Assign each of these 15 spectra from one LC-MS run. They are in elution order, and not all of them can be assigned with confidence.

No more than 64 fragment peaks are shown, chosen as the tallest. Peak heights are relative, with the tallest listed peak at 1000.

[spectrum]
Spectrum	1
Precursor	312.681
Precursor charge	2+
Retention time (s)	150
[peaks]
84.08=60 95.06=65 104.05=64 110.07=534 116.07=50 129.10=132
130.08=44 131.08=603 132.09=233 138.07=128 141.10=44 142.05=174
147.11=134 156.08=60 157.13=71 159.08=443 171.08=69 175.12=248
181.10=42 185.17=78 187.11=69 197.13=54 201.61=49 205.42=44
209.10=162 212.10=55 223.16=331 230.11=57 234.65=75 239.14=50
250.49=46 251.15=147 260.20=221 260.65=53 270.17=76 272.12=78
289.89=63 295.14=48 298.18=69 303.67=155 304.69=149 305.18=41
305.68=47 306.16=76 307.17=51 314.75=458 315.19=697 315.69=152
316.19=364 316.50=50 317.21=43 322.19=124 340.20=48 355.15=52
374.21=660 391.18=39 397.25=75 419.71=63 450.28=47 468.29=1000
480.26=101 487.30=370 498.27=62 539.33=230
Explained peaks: no assignments
Assignment: no peptide assigned

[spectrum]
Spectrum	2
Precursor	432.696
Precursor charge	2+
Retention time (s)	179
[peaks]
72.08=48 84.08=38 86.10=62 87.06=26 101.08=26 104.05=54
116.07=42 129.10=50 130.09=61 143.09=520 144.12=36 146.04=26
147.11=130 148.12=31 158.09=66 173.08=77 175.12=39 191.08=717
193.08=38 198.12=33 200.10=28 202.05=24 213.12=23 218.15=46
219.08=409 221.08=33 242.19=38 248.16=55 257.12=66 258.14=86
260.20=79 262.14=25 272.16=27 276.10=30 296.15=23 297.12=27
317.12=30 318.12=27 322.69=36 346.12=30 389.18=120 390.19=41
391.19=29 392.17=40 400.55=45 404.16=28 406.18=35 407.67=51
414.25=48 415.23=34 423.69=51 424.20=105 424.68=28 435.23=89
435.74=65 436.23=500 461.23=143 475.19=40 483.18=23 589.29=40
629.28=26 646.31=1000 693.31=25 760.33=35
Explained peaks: no assignments
Assignment: no confident match

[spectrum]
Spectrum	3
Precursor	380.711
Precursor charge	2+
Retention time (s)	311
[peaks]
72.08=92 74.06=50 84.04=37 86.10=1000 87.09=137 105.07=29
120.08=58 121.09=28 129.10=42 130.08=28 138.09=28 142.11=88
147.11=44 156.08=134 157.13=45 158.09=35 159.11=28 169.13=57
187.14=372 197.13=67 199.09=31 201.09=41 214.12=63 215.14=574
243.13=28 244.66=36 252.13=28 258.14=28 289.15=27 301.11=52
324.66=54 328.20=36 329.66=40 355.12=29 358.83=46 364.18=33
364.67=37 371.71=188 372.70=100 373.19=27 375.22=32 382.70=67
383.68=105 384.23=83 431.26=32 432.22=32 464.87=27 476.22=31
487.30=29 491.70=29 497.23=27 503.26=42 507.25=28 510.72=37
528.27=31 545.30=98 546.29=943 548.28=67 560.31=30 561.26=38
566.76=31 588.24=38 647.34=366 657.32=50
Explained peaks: no assignments
Assignment: no reliable match

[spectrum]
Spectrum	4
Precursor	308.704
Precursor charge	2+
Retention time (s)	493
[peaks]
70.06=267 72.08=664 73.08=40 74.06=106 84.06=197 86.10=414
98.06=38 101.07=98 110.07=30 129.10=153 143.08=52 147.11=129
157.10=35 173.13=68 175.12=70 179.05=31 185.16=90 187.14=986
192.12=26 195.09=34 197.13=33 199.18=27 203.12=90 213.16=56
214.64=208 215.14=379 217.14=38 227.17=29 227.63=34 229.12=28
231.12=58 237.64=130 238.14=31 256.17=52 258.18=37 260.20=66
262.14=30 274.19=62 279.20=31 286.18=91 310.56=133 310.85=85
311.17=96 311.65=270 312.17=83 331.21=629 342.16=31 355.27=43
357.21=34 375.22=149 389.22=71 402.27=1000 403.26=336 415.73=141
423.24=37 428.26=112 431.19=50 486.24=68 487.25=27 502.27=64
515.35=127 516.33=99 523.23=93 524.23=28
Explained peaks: no assignments
Assignment: unassigned

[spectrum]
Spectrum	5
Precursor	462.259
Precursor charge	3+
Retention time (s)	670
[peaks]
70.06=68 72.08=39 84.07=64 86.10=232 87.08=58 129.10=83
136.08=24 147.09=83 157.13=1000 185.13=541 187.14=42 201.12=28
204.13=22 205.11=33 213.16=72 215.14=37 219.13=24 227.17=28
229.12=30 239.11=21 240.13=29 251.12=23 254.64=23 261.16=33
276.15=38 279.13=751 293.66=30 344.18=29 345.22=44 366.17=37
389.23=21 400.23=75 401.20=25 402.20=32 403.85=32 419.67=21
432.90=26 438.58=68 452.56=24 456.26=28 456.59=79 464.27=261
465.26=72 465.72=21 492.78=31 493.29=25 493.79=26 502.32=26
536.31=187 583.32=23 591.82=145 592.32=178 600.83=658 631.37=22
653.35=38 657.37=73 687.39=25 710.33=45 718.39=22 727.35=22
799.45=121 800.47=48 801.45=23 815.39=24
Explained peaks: no assignments
Assignment: no peptide assigned

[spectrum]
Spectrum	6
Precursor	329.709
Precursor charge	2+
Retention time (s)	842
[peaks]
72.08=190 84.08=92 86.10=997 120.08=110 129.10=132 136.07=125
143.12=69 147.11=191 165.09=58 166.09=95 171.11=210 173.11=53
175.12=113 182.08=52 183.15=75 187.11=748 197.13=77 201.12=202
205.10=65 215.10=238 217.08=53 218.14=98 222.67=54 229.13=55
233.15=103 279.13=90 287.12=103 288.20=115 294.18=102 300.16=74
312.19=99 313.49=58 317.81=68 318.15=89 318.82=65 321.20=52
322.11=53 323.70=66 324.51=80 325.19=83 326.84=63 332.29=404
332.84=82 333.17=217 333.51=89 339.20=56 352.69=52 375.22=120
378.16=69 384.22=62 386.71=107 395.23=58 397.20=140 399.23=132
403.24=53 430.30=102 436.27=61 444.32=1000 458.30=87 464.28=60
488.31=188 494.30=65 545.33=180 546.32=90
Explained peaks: no assignments
Assignment: no reliable match

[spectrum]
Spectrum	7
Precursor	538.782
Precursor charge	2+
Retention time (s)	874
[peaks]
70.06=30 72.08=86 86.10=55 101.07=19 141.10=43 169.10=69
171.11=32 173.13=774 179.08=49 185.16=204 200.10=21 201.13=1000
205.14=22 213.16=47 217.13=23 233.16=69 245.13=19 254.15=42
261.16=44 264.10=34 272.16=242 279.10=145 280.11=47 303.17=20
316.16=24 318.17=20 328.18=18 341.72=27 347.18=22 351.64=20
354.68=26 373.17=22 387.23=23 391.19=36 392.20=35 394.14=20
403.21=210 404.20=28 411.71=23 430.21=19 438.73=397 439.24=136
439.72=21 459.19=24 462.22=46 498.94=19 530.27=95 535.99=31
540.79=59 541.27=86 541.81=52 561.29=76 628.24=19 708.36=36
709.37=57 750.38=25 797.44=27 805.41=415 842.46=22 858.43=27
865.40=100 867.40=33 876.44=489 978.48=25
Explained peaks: no assignments
Assignment: no reliable match

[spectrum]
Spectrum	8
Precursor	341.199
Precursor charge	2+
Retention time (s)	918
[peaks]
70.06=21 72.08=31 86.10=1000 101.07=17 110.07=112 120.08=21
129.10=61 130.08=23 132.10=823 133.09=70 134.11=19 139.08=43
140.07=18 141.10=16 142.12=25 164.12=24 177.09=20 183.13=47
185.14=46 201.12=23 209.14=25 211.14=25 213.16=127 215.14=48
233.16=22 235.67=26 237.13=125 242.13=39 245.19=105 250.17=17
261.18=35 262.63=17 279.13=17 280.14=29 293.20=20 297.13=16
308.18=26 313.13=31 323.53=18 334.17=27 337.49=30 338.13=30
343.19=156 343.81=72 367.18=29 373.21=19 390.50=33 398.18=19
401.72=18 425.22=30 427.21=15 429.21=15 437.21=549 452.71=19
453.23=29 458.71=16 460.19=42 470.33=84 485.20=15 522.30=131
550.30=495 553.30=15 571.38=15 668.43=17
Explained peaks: no assignments
Assignment: not identified

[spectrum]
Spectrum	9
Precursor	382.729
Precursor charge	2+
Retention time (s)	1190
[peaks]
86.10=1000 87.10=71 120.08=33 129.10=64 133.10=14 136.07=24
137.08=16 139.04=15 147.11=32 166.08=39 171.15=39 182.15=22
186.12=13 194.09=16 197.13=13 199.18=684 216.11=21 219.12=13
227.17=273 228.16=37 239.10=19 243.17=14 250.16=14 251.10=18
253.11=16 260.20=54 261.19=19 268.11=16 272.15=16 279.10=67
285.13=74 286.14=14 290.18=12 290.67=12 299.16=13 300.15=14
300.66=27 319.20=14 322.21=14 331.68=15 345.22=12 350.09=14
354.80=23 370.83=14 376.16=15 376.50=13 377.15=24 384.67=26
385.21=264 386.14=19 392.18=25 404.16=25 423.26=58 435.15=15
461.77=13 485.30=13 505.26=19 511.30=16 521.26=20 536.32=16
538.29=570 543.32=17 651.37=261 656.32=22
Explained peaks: no assignments
Assignment: unknown

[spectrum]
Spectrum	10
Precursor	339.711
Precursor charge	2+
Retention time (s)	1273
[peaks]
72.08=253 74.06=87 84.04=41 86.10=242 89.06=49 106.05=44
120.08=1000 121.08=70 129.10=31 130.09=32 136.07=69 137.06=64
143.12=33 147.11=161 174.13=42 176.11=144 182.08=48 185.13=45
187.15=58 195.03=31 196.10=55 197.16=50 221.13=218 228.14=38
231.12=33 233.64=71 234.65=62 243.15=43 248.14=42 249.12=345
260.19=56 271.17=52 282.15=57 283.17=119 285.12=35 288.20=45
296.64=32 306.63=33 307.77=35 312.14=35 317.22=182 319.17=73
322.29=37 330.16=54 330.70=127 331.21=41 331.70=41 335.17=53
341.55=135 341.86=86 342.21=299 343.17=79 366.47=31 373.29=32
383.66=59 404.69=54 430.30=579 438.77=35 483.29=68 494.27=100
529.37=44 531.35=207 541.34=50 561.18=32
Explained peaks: no assignments
Assignment: none found

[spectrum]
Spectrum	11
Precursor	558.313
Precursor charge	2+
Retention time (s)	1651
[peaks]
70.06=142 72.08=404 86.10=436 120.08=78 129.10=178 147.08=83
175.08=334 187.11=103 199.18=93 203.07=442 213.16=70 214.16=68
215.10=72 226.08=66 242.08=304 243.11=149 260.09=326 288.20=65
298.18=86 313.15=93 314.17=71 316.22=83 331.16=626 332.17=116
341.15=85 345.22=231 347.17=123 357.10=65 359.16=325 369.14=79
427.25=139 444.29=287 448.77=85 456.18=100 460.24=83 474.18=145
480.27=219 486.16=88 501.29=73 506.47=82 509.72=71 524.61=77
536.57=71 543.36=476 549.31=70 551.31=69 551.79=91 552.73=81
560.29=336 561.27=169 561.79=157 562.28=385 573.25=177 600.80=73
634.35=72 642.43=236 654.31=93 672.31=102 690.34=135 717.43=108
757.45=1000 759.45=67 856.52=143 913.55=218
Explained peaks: no assignments
Assignment: none found

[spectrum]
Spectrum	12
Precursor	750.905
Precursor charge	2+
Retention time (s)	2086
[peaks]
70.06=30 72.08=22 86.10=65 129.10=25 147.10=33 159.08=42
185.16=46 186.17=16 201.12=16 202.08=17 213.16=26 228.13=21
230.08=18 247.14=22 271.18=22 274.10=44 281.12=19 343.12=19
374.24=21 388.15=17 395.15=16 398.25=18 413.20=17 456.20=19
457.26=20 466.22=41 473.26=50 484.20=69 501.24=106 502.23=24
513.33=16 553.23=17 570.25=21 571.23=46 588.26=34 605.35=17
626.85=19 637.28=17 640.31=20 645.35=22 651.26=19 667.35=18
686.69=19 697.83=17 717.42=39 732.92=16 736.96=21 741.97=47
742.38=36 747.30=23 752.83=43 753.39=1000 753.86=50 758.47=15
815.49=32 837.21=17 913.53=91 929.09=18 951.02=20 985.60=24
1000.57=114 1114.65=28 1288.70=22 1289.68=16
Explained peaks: no assignments
Assignment: unidentified

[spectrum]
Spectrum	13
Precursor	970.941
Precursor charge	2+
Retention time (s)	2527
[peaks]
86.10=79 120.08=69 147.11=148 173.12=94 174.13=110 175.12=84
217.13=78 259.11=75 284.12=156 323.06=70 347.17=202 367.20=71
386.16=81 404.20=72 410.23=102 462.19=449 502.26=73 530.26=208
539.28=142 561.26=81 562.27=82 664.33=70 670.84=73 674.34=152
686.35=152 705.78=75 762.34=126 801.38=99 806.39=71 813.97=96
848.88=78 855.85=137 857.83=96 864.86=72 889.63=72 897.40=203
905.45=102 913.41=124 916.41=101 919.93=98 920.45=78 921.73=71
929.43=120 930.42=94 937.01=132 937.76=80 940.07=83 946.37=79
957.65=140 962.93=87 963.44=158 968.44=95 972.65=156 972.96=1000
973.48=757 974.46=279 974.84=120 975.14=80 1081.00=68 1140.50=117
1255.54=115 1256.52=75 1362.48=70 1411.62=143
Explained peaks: no assignments
Assignment: no peptide assigned

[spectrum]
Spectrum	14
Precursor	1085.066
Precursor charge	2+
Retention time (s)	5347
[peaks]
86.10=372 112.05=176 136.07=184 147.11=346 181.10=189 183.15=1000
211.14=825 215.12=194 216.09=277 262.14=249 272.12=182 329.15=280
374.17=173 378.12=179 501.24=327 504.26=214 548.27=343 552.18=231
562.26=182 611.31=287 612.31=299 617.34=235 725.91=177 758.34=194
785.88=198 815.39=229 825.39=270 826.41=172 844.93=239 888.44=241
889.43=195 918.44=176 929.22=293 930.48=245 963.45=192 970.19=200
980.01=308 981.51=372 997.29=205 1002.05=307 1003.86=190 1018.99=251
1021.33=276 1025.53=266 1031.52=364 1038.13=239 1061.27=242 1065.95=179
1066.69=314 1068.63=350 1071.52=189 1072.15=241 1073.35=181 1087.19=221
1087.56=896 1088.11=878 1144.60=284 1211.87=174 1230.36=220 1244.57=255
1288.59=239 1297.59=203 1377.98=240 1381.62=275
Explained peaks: no assignments
Assignment: not identified

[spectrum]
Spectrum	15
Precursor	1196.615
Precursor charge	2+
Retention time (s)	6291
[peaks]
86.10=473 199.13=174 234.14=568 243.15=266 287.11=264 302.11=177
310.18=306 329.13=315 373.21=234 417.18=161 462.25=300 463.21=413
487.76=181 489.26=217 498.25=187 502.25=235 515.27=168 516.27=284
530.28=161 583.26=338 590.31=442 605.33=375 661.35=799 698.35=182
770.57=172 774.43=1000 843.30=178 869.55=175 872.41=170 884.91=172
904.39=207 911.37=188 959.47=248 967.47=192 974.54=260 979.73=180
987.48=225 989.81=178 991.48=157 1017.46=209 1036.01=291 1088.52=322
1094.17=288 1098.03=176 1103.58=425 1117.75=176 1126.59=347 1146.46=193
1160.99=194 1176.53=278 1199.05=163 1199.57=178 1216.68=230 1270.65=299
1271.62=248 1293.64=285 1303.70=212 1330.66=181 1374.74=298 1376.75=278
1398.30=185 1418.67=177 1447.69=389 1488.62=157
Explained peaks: no assignments
Assignment: unknown
Seems to contain ions of: DTSLVSDDAIASIESIIAQIDSK, 2+, precursor 1196.10. Ions: y5 590.31, y7 774.43, b9 904.39, y9 974.54, y11 1216.68, y13 1374.74

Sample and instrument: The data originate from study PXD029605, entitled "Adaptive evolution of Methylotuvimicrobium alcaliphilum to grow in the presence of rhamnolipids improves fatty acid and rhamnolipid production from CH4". The sample derives from Methylotuvimicrobium alcaliphilum 20Z. Sample details: material: cells; medium: Pi medium with methane. Digestion of the proteins employed trypsin. What were the spectra measured on? 6550 iFunnel Q-TOF LC/MS.